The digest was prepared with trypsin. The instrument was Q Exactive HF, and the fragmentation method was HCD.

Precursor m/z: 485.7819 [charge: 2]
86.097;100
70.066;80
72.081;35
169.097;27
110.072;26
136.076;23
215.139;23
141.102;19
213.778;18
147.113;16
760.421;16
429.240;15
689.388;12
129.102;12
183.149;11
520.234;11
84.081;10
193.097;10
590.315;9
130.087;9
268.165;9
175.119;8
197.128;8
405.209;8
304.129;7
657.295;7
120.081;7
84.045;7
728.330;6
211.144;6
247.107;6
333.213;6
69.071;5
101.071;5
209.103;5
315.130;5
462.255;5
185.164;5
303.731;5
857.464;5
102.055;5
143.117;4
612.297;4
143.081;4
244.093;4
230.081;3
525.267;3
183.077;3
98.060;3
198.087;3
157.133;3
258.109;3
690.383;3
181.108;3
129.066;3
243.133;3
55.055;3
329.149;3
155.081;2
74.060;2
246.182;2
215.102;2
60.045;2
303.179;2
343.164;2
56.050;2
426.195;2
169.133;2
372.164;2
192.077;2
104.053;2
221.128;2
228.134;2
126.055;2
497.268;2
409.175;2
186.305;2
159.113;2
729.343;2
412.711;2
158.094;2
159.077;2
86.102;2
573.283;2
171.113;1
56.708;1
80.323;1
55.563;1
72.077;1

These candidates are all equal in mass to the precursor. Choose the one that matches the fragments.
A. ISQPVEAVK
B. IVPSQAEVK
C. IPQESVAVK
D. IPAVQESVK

D fits best. Count of matched b and y ions: 4 for A, 4 for B, 6 for C and 10 for D.

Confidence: 0.99
Peak annotations: Imm-S = 60.045 | Imm-P = 70.066 | Imm-V = 72.081 | Imm-E-H2O = 84.045 | Imm-K-NH3 = 84.081 | Imm-L/I = 86.097 | Imm-Q = 101.071 | Imm-E = 102.055 | y1-H2O = 129.102 | y1-NH3 = 130.087 | int. PA-CO = 141.102 | int. AV-CO = 143.117 | y1 = 147.113 | int. PA = 169.097 | int. AV = 171.113 | a2 = 183.149 | b2 = 211.144 | int. VQ = 228.134 | y2 = 246.182 | int. QE = 258.109 | int. PAV = 268.165 | y3 = 333.213 | y8^2 = 429.240 | y4 = 462.255 | int. PAVQE = 525.267 | y5-NH3 = 573.283 | y5 = 590.315 | int. PAVQES = 612.297 | y6 = 689.388 | y7 = 760.421 | y8 = 857.464